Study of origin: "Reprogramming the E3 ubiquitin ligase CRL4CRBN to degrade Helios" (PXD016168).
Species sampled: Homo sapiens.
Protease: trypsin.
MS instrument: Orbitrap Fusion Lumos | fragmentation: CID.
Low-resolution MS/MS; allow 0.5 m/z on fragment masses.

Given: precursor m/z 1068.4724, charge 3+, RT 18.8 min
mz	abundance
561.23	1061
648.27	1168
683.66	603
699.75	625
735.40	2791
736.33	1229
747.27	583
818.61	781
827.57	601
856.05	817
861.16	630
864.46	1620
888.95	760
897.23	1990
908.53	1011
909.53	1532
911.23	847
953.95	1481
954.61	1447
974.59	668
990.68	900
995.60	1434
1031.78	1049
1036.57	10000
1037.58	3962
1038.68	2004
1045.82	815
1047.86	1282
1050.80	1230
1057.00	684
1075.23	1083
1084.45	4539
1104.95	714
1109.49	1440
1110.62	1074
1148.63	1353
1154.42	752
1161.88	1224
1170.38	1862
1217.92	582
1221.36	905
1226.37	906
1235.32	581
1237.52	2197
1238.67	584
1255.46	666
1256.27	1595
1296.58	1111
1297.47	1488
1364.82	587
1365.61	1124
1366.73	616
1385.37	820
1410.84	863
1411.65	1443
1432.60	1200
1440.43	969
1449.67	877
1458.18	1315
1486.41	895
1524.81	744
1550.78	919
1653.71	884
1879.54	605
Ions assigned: 561.23 -> y6, 648.27 -> y7 +S, 735.40 -> y8 +S, 864.46 -> y9 +E, 1364.82 -> y13, 747.27 -> y14(2+) +Q, 1255.46 -> y23(2+), 1170.38 -> b18(2+), 1235.32 -> b19(2+) +E, 1458.18 -> b24(2+), 1226.37 -> b19-H2O(2+), 1385.37 -> b23-H2O(2+), 736.33 -> y8 M+1
Assignment: [TMT6plex]-QSSYSQQPYNNQGQQQN[Ammonia-loss]M[Oxidation]ESSGSQGGR, 15%; [TMT6plex]-QSSYSQQP[Oxidation]YNNQGQQQ[Ammonia-loss]NMESSGSQGGR, 10%